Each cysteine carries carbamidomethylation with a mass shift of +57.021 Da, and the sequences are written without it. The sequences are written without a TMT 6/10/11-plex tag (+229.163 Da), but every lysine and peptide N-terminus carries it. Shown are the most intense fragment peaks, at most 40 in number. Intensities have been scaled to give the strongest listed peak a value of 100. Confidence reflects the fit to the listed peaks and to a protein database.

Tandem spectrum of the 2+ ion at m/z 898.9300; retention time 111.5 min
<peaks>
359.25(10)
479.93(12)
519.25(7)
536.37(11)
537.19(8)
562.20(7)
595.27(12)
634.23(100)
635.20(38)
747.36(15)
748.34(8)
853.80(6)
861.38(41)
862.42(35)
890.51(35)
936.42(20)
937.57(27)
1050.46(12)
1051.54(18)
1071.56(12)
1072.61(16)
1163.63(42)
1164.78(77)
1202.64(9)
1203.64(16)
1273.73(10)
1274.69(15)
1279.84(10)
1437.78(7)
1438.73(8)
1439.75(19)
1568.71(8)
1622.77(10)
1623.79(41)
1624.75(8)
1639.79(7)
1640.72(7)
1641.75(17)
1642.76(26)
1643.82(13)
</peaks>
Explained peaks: 359.25: b1, 519.25: b2, 595.27: y5, 634.23: b3, 635.20: b3+i, 747.36: b4, 748.34: b4+i, 861.38: b5, 936.42: y8, 1050.46: y9, 1071.56: b7, 1163.63: y10, 1202.64: b8, 1273.73: b9, 1438.73: y12, 1622.77: b12
Match: ECDINPLMAYADR (99%)
Formula: C73[13C]4H122N19[15N]O25S2
Theoretical neutral mass: 1795.8436 Da
Mass error: +1.0 ppm
Backbone bonds with an ion: 9 of 12
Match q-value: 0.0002
Source protein: Acetyl-CoA synthetase (PAPYR_6378, A0ABQ8UIG0)
Residues: 684-696
Species: Paratrimastix pyriformis
Precursor neutral mass: 1795.845 Da
Order taken from the database: P6-L7, Y10-D12

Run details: Sampled organism(s): Paratrimastix pyriformis. The sample: material: cells; tmt channels: differential centrifugation subcellular fractions (LOPIT). Digestion was done with trypsin. Spectra were recorded on Orbitrap Fusion using CID fragmentation. Fragment masses are of low resolution, good to about 0.5 m/z.